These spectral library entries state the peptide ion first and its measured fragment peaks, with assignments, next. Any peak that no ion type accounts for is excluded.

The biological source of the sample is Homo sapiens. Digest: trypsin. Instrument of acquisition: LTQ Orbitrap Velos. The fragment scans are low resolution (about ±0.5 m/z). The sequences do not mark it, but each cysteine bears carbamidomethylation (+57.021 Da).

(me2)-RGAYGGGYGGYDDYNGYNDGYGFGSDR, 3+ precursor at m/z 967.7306
m/z:434.3; i:30; label:y4
m/z:435.4; i:7; label:y4 isotope
m/z:581.3; i:16; label:y5
m/z:590.4; i:7; label:b6
m/z:638.3; i:100; label:y6
m/z:639.4; i:25; label:y6 isotope
m/z:647.5; i:6; label:b7
m/z:650.4; i:6; label:b13-H2O(2+)
m/z:659.6; i:10; label:b13(2+)
m/z:711.4; i:8; label:y13(2+)
m/z:731.8; i:6; label:b14-H2O(2+)
m/z:741.2; i:21; label:b14(2+)
m/z:798.0; i:20; label:b15(2+)
m/z:801.5; i:14; label:y7
m/z:810.5; i:28; label:b8
m/z:858.4; i:38; label:y8
m/z:867.6; i:22; label:b9
m/z:908.2; i:36; label:y16(2+) or b17(2+)
m/z:924.5; i:15; label:b10
m/z:973.5; i:21; label:y9
m/z:974.5; i:12; label:y9 isotope
m/z:1018.2; i:7; label:y18(2+)
m/z:1022.7; i:26; label:b19(2+)
m/z:1046.7; i:24; label:y19(2+)
m/z:1051.2; i:10; label:b20(2+)
m/z:1087.5; i:64; label:y10
m/z:1088.5; i:38; label:y10 isotope
m/z:1132.8; i:88; label:b21(2+)
m/z:1161.1; i:13; label:b22(2+)
m/z:1202.6; i:15; label:b12
m/z:1203.7; i:8; label:b12 isotope
m/z:1234.8; i:51; label:b23(2+)
m/z:1250.6; i:15; label:y11
m/z:1306.8; i:12; label:b25(2+)
m/z:1307.7; i:29; label:y12
m/z:1308.8; i:9; label:y12 isotope
m/z:1317.6; i:16; label:b13
m/z:1364.4; i:13; label:b26(2+)
m/z:1421.7; i:17; label:y13
m/z:1422.7; i:6; label:y13 isotope
Match probability: 0.90